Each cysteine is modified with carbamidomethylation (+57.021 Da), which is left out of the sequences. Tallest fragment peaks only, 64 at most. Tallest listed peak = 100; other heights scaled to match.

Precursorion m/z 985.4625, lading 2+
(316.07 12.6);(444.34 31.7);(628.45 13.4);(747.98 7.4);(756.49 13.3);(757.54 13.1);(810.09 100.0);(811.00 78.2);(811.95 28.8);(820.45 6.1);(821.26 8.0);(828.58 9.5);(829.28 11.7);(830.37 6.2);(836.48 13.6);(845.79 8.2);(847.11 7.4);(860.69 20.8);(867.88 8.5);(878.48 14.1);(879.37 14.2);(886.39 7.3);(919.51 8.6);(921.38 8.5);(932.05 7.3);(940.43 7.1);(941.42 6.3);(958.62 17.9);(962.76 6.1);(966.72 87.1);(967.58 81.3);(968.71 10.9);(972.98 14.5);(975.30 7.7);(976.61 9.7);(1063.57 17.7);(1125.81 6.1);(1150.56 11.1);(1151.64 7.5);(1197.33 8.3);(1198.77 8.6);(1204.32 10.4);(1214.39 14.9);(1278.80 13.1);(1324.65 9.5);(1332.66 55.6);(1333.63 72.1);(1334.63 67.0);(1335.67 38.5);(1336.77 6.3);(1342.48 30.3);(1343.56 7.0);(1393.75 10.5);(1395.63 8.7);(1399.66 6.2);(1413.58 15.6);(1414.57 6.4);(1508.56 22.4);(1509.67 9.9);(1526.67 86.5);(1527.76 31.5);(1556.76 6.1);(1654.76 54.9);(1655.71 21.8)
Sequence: SYYYDQSSGYGAAIKPSL (very high, 99%)
Modified residues: none | Elemental formula: C90H128N20O30 | Calculated mass: 1968.9105 Da | Intensity explained: 37% | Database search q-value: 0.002 | Taxon: Ceratopteris richardii | Precursor neutral mass: 1968.910 Da | Residues the ladder does not order: S1-Y2, G11-A12, P16-L18
Fragment assignments:
| m/z | ion |
|---|---|
| 316.07 | y3 |
| 444.34 | y4 |
| 628.45 | y6 |
| 756.49 | y8 |
| 919.51 | y9 |
| 976.61 | y10 |
| 1063.57 | y11 |
| 1150.56 | y12 |
| 1278.80 | y13 |
| 1393.75 | y14 |
| 1556.76 | y15 |
| 860.69 | y16++ |
| 820.45 | b6 |
| 1214.39 | b10 |
| 1342.48 | b12 |
| 1413.58 | b13 |
| 1526.67 | b14 |
| 1654.76 | b15 |
| 958.62 | y10-H2O |
| 1395.63 | b13-H2O |
| 1508.56 | b14-H2O |
| 879.37 | a7 |
| 1151.64 | y12 iso1 |
| 1343.56 | b12 iso1 |
| 1414.57 | b13 iso1 |
| 1527.76 | b14 iso1 |
| 1655.71 | b15 iso1 |

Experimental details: Sample from Ceratopteris richardii. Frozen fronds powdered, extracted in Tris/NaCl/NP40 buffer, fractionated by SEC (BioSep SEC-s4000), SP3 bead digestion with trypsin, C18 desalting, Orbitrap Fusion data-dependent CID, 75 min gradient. Experimental condition: run type: fraction series; material: frond extract; extract: native extract, size exclusion chromatography. The peptides come from proteins digested with trypsin. MS/MS acquired on Orbitrap Fusion. Fragment masses are of low resolution, good to about 0.5 m/z.